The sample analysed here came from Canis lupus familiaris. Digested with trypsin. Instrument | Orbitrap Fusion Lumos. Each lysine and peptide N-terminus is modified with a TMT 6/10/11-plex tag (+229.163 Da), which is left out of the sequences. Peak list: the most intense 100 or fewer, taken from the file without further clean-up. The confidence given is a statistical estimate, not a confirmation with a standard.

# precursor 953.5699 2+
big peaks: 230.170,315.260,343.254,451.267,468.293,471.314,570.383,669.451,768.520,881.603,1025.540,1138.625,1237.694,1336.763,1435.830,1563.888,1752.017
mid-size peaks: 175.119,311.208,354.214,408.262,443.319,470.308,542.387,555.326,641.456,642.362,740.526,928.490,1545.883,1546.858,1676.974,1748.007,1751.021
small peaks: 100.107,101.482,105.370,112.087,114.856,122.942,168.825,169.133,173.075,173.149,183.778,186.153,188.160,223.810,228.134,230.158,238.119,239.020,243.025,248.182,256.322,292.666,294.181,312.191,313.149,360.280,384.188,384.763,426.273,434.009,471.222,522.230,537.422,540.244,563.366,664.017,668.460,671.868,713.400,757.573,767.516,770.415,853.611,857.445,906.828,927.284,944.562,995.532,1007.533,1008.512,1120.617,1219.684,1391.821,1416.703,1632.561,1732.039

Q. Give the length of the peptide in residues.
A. The peptide has 17 residues.

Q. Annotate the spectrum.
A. 175.119 is y1 | 468.293 is y4 | 555.326 is y5 | 642.362 is y6 | 713.400 is y7 | 770.415 is y8 | 857.445 is y9 | 928.490 is y10 | 1025.540 is y11 | 1138.625 is y12 | 1237.694 is y13 | 1336.763 is y14 | 1435.830 is y15 | 1563.888 is y16 | 343.254 is b1 | 471.314 is b2 | 570.383 is b3 | 669.451 is b4 | 768.520 is b5 | 881.603 is b6 | 1732.039 is b16 | 354.214 is y3-NH3 | 451.267 is y4-NH3 | 1007.533 is y11-H2O | 1008.512 is y11-NH3 | 1120.617 is y12-H2O | 1219.684 is y13-H2O | 1545.883 is y16-H2O | 1546.858 is y16-NH3 | 315.260 is a1 | 443.319 is a2 | 542.387 is a3 | 641.456 is a4 | 740.526 is a5 | 853.611 is a6 | 944.562 is p-H2O(2+) | 228.134 is int(QV) | 294.181 is int(PPV) | 313.149 is int(PASG) | 384.188 is int(PASGA) | 426.273 is int(QVVV) | 471.222 is int(PASGAS) | 112.087 is imm. R-NH3 | 230.170 is intact tag

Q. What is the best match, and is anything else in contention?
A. IQVVVLPASGASSPPVR
Conf.: near certain, 99%

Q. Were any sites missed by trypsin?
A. Missed cleavages: none.